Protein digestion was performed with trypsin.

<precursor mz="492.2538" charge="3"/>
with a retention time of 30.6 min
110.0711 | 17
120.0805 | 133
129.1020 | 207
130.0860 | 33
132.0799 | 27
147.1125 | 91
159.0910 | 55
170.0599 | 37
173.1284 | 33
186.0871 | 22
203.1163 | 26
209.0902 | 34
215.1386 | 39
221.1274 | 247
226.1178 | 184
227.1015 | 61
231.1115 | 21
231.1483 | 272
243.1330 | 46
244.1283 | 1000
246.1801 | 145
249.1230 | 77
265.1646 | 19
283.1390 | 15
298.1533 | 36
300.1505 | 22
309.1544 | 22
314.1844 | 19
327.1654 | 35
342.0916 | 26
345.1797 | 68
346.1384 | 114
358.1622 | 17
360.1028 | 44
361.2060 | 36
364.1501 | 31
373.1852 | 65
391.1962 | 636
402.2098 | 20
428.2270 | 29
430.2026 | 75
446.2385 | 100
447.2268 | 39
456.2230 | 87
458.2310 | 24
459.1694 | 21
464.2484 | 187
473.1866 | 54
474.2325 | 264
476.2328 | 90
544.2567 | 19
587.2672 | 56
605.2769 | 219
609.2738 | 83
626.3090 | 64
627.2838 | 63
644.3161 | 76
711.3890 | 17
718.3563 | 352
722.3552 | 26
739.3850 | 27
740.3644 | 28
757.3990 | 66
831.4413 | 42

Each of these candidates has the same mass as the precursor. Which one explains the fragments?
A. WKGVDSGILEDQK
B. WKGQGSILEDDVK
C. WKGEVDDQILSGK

B, i.e. WKGQGSILEDDVK. Matched b and y fragment ions: 1 for A, 9 for B and 1 for C.

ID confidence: fairly high, 90%
Annotated peaks:
y1-H2O	129.10
y1-NH3	130.09
y1	147.11
immonium W	159.09
y2	246.18
b2-NH3	298.15
internal-EDD-H2O	342.09
internal-LED	358.16
internal-EDD	360.10
y3	361.21
y4-H2O	458.23
internal-EDDV	459.17
internal-LEDD	473.19
y4	476.23
y5-H2O	587.27
y5	605.28
b6-H2O	626.31
b6-NH3	627.28
b6	644.32
y6	718.36
b7-H2O	739.39
b7-NH3	740.36
b7	757.40
y7	831.44